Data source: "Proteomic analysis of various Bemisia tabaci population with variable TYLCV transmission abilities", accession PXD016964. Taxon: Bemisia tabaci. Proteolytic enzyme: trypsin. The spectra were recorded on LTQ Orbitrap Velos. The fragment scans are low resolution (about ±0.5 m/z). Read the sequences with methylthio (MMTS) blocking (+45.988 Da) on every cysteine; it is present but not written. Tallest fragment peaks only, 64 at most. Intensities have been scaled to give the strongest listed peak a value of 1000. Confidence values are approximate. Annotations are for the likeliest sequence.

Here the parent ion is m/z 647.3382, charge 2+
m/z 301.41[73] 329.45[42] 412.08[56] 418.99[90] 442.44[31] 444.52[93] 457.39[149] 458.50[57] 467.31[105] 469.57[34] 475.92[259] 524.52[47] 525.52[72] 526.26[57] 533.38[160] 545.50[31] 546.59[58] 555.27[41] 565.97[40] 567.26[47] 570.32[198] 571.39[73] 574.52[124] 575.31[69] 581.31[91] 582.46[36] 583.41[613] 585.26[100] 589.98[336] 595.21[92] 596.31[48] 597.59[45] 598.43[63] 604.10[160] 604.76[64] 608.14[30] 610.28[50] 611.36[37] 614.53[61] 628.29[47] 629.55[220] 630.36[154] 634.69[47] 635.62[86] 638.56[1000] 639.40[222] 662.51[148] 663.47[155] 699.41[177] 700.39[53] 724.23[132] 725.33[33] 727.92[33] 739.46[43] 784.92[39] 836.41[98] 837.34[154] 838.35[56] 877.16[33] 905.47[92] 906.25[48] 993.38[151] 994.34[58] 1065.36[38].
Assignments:
mz,ion
457.39,y4
570.32,y5 +I
699.41,y6 +E
836.41,y7 +H
475.92,y8^2+ +N
533.38,y9^2+ +D
589.98,y10^2+ +L
595.21,b5
724.23,b6 +E
837.34,b7 +I
993.38,b8 +R
567.26,a5
638.56,precursor-H2O^2+
458.50,y4 M+1
571.39,y5 M+1
596.31,b5 M+1
700.39,y6 M+1
725.33,b6 M+1
838.35,b7 M+1
994.34,b8 M+1
Proposed sequence: DLDNHEIRPGK (probable)
Mods: none
Explained intensity: 47%
Bonds covered: 8 of 10
Source protein: RRM domain-containing protein (BEMITA_LOCUS1652, A0A9P0EYD6)
Protein's organism: Bemisia tabaci
Measured neutral mass: 1292.662 Da
Stretches of unproven order: P9-K11